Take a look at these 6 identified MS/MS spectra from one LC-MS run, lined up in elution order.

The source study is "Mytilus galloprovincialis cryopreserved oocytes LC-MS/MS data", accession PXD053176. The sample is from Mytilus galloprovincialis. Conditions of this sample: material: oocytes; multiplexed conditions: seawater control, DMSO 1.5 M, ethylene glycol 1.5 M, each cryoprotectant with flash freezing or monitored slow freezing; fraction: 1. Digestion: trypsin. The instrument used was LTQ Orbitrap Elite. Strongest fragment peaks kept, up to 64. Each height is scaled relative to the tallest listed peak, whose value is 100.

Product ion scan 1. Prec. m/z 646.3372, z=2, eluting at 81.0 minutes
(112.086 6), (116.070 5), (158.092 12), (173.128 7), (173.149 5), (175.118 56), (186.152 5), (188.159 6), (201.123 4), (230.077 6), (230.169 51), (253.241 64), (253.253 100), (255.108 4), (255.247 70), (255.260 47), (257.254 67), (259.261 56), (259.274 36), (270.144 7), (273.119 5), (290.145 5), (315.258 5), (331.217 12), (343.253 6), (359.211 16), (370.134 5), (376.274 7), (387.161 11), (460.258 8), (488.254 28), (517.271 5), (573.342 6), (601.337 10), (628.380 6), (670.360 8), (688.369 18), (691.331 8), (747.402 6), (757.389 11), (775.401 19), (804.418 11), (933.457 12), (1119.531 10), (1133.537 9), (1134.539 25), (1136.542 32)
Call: [TMT6plex]-EELSSLNDR
Confidence: 0.99
Modified residues: a TMT 6/10/11-plex tag on the N-terminus
Elemental formula: C50[13C]4H91N14[15N]O21
Cleavages seen: 7 of 8
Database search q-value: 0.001
Explained peaks:
(112.086 6) Imm-R-NH3, (116.070 5) ?, (158.092 12) y1-NH3, (173.128 7) ?, (173.149 5) ?, (175.118 56) y1, (186.152 5) ?, (188.159 6) ?, (201.123 4) ?, (230.077 6) ?, (230.169 51) tag ion, (253.241 64) ?, (253.253 100) ?, (255.108 4) ?, (255.247 70) ?, (255.260 47) ?, (257.254 67) ?, (259.261 56) ?, (259.274 36) ?, (270.144 7) ?, (273.119 5) y2-NH3, (290.145 5) y2, (315.258 5) ?, (331.217 12) a1, (343.253 6) ?, (359.211 16) b1, (370.134 5) ?, (376.274 7) ?, (387.161 11) y3-NH3, (460.258 8) a2, (488.254 28) b2, (517.271 5) y4, (573.342 6) a3, (601.337 10) b3, (628.380 6) ?, (670.360 8) b4-H2O, (688.369 18) b4, (691.331 8) y6, (747.402 6) a5, (757.389 11) b5-H2O, (775.401 19) b5, (804.418 11) y7, (933.457 12) y8, (1119.531 10) ?, (1133.537 9) ?, (1134.539 25) ?, (1136.542 32) ?

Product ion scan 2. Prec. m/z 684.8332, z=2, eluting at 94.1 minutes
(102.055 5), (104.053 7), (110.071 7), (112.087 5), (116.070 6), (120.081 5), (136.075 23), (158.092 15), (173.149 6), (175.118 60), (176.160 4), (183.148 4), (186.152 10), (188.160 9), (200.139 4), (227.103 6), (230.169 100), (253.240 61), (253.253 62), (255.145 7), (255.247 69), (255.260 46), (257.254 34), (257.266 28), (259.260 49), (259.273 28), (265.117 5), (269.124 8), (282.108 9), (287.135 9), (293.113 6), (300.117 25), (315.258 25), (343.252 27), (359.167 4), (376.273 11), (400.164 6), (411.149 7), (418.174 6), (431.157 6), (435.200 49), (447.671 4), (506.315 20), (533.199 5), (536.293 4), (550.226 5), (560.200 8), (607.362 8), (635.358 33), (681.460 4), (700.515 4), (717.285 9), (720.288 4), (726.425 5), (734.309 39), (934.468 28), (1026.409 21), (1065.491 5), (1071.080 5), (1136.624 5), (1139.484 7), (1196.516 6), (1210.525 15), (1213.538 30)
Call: [TMT6plex]-IYEPSDMER
Confidence: 0.99
Modified residues: a TMT 6/10/11-plex tag on the N-terminus
Elemental formula: C56[13C]4H94N13[15N]O20S
Cleavages seen: 6 of 8
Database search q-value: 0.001
Explained peaks:
(102.055 5) Imm-E, (104.053 7) Imm-M, (110.071 7) ?, (112.087 5) Imm-R-NH3, (116.070 6) ?, (120.081 5) ?, (136.075 23) Imm-Y, (158.092 15) y1-NH3, (173.149 6) ?, (175.118 60) y1, (176.160 4) ?, (183.148 4) ?, (186.152 10) ?, (188.160 9) ?, (200.139 4) ?, (227.103 6) ?, (230.169 100) tag ion, (253.240 61) ?, (253.253 62) ?, (255.145 7) ?, (255.247 69) ?, (255.260 46) ?, (257.254 34) ?, (257.266 28) ?, (259.260 49) ?, (259.273 28) ?, (265.117 5) ?, (269.124 8) ?, (282.108 9) int. PSD-H2O, (287.135 9) y2-NH3, (293.113 6) ?, (300.117 25) int. PSD, (315.258 25) a1, (343.252 27) b1, (359.167 4) ?, (376.273 11) ?, (400.164 6) ?, (411.149 7) ?, (418.174 6) y3-NH3, (431.157 6) int. PSDM, (435.200 49) y3, (447.671 4) ?, (506.315 20) b2, (533.199 5) y4-NH3, (536.293 4) ?, (550.226 5) y4, (560.200 8) int. PSDME, (607.362 8) a3, (635.358 33) b3, (681.460 4) ?, (700.515 4) ?, (717.285 9) y6-NH3, (720.288 4) ?, (726.425 5) ?, (734.309 39) y6, (934.468 28) b6, (1026.409 21) y8, (1065.491 5) ?, (1071.080 5) ?, (1136.624 5) ?, (1139.484 7) ?, (1196.516 6) ?, (1210.525 15) ?, (1213.538 30) ?

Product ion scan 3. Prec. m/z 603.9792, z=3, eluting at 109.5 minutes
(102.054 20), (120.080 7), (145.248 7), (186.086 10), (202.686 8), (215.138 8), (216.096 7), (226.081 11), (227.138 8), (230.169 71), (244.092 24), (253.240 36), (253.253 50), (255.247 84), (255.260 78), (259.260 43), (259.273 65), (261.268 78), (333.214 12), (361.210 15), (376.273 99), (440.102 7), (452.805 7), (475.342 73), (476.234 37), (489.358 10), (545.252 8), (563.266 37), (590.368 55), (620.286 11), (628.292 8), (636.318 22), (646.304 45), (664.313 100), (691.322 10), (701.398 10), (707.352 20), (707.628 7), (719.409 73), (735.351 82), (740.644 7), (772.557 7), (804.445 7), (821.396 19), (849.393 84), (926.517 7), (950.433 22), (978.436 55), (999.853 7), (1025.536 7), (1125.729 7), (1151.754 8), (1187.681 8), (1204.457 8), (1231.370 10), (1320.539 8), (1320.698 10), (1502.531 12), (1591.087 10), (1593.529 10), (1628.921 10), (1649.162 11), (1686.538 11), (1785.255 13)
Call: [TMT6plex]-MDSTANEIEDVK[TMT6plex]
Confidence: 0.99
Modified residues: a TMT 6/10/11-plex tag on the N-terminus and a TMT 6/10/11-plex tag on K12
Elemental formula: C70[13C]8H130N16[15N]2O28S
Cleavages seen: 11 of 11
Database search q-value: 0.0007
Explained peaks:
(102.054 20) Imm-E, (120.080 7) ?, (145.248 7) ?, (186.086 10) int. AN, (202.686 8) ?, (215.138 8) ?, (216.096 7) int. NE-CO, (226.081 11) int. NE-H2O, (227.138 8) ?, (230.169 71) tag ion, (244.092 24) int. NE, (253.240 36) ?, (253.253 50) ?, (255.247 84) ?, (255.260 78) ?, (259.260 43) ?, (259.273 65) ?, (261.268 78) ?, (333.214 12) a1, (361.210 15) b1, (376.273 99) y1, (440.102 7) ?, (452.805 7) ?, (475.342 73) y2, (476.234 37) b2, (489.358 10) ?, (545.252 8) b3-H2O, (563.266 37) b3, (590.368 55) y3, (620.286 11) ?, (628.292 8) ?, (636.318 22) a4, (646.304 45) b4-H2O, (664.313 100) b4, (691.322 10) ?, (701.398 10) y4-H2O, (707.352 20) a5, (707.628 7) ?, (719.409 73) y4, (735.351 82) b5, (740.644 7) ?, (772.557 7) ?, (804.445 7) ?, (821.396 19) a6, (849.393 84) b6, (926.517 7) ?, (950.433 22) ?, (978.436 55) b7, (999.853 7) ?, (1025.536 7) ?, (1125.729 7) ?, (1151.754 8) ?, (1187.681 8) ?, (1204.457 8) ?, (1231.370 10) ?, (1320.539 8) ?, (1320.698 10) ?, (1502.531 12) ?, (1591.087 10) ?, (1593.529 10) ?, (1628.921 10) ?, (1649.162 11) ?, (1686.538 11) ?, (1785.255 13) ?

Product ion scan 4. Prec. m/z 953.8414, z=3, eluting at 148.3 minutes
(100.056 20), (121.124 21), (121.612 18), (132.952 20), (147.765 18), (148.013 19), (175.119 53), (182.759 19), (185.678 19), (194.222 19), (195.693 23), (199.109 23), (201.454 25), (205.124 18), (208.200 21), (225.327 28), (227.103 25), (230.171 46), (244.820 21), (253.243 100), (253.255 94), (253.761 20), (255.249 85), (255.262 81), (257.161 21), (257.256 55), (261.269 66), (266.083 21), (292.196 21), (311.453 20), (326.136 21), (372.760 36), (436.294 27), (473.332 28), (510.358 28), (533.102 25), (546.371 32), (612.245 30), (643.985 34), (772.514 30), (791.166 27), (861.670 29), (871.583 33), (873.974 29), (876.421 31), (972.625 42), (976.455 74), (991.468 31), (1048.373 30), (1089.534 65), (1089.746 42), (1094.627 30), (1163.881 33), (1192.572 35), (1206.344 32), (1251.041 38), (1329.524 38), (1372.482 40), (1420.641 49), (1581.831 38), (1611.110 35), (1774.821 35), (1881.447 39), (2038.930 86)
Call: [TMT6plex]-K[TMT6plex]GQVTPESEEQVIEETEDVVR
Confidence: 0.90
Modified residues: a TMT 6/10/11-plex tag on the N-terminus and a TMT 6/10/11-plex tag on K1
Elemental formula: C116[13C]8H205N29[15N]2O45
Cleavages seen: 6 of 20
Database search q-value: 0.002
Explained peaks:
(100.056 20) ?, (121.124 21) ?, (121.612 18) ?, (132.952 20) ?, (147.765 18) ?, (148.013 19) ?, (175.119 53) y1, (182.759 19) ?, (185.678 19) ?, (194.222 19) ?, (195.693 23) ?, (199.109 23) ?, (201.454 25) ?, (205.124 18) ?, (208.200 21) ?, (225.327 28) ?, (227.103 25) ?, (230.171 46) tag ion, (244.820 21) ?, (253.243 100) ?, (253.255 94) ?, (253.761 20) ?, (255.249 85) ?, (255.262 81) ?, (257.161 21) y2-NH3, (257.256 55) ?, (261.269 66) ?, (266.083 21) ?, (292.196 21) ?, (311.453 20) ?, (326.136 21) ?, (372.760 36) ?, (436.294 27) b4²⁺, (473.332 28) ?, (510.358 28) ?, (533.102 25) ?, (546.371 32) ?, (612.245 30) ?, (643.985 34) ?, (772.514 30) b3, (791.166 27) ?, (861.670 29) ?, (871.583 33) b4, (873.974 29) ?, (876.421 31) ?, (972.625 42) b5, (976.455 74) y8, (991.468 31) ?, (1048.373 30) ?, (1089.534 65) y9, (1089.746 42) ?, (1094.627 30) ?, (1163.881 33) ?, (1192.572 35) ?, (1206.344 32) ?, (1251.041 38) ?, (1329.524 38) ?, (1372.482 40) ?, (1420.641 49) ?, (1581.831 38) ?, (1611.110 35) ?, (1774.821 35) ?, (1881.447 39) ?, (2038.930 86) ?

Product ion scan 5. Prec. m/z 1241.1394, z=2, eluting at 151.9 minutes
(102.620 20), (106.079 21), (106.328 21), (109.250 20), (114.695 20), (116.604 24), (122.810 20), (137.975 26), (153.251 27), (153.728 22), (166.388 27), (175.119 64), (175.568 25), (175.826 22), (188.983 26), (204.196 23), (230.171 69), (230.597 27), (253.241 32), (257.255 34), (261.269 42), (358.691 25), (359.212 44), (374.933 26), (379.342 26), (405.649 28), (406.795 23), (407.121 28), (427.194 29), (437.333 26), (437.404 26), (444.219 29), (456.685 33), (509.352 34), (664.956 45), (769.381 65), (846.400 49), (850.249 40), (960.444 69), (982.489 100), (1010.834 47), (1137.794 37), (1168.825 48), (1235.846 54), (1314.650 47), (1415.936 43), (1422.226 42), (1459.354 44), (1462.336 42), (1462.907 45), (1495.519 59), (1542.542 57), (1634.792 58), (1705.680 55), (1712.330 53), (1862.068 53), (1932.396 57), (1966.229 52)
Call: [TMT6plex]-ESDGIDNIIVVDNVPEVGPDR
Confidence: 0.90
Modified residues: a TMT 6/10/11-plex tag on the N-terminus
Elemental formula: C103[13C]4H174N27[15N]O39
Cleavages seen: 7 of 20
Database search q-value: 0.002
Explained peaks:
(102.620 20) ?, (106.079 21) ?, (106.328 21) ?, (109.250 20) ?, (114.695 20) ?, (116.604 24) ?, (122.810 20) ?, (137.975 26) ?, (153.251 27) ?, (153.728 22) ?, (166.388 27) ?, (175.119 64) y1, (175.568 25) ?, (175.826 22) ?, (188.983 26) ?, (204.196 23) ?, (230.171 69) tag ion, (230.597 27) ?, (253.241 32) ?, (257.255 34) ?, (261.269 42) ?, (358.691 25) ?, (359.212 44) b1, (374.933 26) ?, (379.342 26) ?, (405.649 28) ?, (406.795 23) ?, (407.121 28) ?, (427.194 29) y4-NH3, (437.333 26) ?, (437.404 26) ?, (444.219 29) y4, (456.685 33) ?, (509.352 34) ?, (664.956 45) ?, (769.381 65) y7, (846.400 49) b6, (850.249 40) ?, (960.444 69) b7, (982.489 100) y9, (1010.834 47) ?, (1137.794 37) ?, (1168.825 48) ?, (1235.846 54) ?, (1314.650 47) ?, (1415.936 43) ?, (1422.226 42) ?, (1459.354 44) ?, (1462.336 42) ?, (1462.907 45) ?, (1495.519 59) ?, (1542.542 57) ?, (1634.792 58) ?, (1705.680 55) ?, (1712.330 53) ?, (1862.068 53) ?, (1932.396 57) ?, (1966.229 52) ?

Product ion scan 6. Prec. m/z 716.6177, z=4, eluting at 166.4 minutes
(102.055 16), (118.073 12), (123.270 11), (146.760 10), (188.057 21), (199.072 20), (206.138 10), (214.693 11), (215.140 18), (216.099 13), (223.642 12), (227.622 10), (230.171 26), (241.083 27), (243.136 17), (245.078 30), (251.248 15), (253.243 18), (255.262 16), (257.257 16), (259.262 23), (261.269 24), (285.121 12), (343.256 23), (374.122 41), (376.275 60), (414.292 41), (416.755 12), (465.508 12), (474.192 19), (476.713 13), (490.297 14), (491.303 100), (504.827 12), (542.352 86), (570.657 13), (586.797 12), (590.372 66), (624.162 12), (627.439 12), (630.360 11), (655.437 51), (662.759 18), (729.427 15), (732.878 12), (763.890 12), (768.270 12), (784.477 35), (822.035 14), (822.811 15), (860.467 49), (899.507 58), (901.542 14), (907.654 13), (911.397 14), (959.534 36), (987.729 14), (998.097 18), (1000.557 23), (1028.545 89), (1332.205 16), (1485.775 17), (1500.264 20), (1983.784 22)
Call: [TMT6plex]-IAQLEDELEDEQTNSESLVDK[TMT6plex]
Confidence: 0.99
Modified residues: a TMT 6/10/11-plex tag on the N-terminus and a TMT 6/10/11-plex tag on K21
Elemental formula: C115[13C]8H201N27[15N]2O48
Cleavages seen: 10 of 20
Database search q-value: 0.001
Explained peaks:
(102.055 16) Imm-E, (118.073 12) ?, (123.270 11) ?, (146.760 10) ?, (188.057 21) ?, (199.072 20) ?, (206.138 10) ?, (214.693 11) ?, (215.140 18) ?, (216.099 13) ?, (223.642 12) ?, (227.622 10) ?, (230.171 26) tag ion, (241.083 27) ?, (243.136 17) ?, (245.078 30) ?, (251.248 15) ?, (253.243 18) ?, (255.262 16) ?, (257.257 16) ?, (259.262 23) ?, (261.269 24) ?, (285.121 12) ?, (343.256 23) b1, (374.122 41) int. EDE, (376.275 60) y1, (414.292 41) b2, (416.755 12) ?, (465.508 12) ?, (474.192 19) ?, (476.713 13) ?, (490.297 14) ?, (491.303 100) y2, (504.827 12) ?, (542.352 86) b3, (570.657 13) ?, (586.797 12) ?, (590.372 66) y3, (624.162 12) ?, (627.439 12) a4, (630.360 11) ?, (655.437 51) b4, (662.759 18) ?, (729.427 15) ?, (732.878 12) ?, (763.890 12) ?, (768.270 12) ?, (784.477 35) b5, (822.035 14) ?, (822.811 15) ?, (860.467 49) ?, (899.507 58) b6, (901.542 14) ?, (907.654 13) ?, (911.397 14) ?, (959.534 36) ?, (987.729 14) ?, (998.097 18) ?, (1000.557 23) a7, (1028.545 89) b7, (1332.205 16) ?, (1485.775 17) ?, (1500.264 20) ?, (1983.784 22) ?